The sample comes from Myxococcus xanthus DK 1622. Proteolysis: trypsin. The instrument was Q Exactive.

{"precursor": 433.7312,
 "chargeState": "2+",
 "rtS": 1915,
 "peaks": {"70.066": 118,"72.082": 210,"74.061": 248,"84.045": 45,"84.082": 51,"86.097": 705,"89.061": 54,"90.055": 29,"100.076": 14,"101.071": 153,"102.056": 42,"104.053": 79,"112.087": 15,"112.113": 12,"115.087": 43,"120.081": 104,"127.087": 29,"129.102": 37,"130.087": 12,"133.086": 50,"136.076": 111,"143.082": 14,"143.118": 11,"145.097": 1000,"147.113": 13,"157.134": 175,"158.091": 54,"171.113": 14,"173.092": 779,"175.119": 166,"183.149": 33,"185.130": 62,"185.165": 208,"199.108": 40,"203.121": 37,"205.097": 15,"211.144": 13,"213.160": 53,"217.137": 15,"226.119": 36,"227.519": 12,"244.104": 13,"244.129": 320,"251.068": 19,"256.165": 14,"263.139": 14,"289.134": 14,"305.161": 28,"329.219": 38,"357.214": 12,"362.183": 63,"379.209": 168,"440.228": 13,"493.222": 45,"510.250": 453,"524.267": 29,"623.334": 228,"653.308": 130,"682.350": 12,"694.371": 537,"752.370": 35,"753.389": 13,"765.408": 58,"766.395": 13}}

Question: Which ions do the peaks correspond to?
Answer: 175.12: y1+ +R; 379.21: y3+ +GF; 510.25: y4+ +M; 623.33: y5+ +I; 694.37: y6+ +A; 765.41: y7+ +A; 173.09: b2+ +TA; 244.13: b3+ +A; 357.21: b4+ +I; 158.09: y1-NH3+; 305.16: y2-NH3+; 362.18: y3-NH3+; 493.22: y4-NH3+; 226.12: b3-H2O+; 74.06: a1+; 145.10: a2+; 329.22: a4+; 115.09: internal AA-CO; 143.08: internal AA; 157.13: internal AI-CO; 185.13: internal AI; 205.10: internal GF; 256.17: internal AAI; 86.10: L/I immonium; 104.05: M immonium; 112.09: R-NH3 immonium; 120.08: F immonium

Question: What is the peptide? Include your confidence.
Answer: TAAIMGFR [almost certain]

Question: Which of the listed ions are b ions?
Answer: b2, b3 and b4.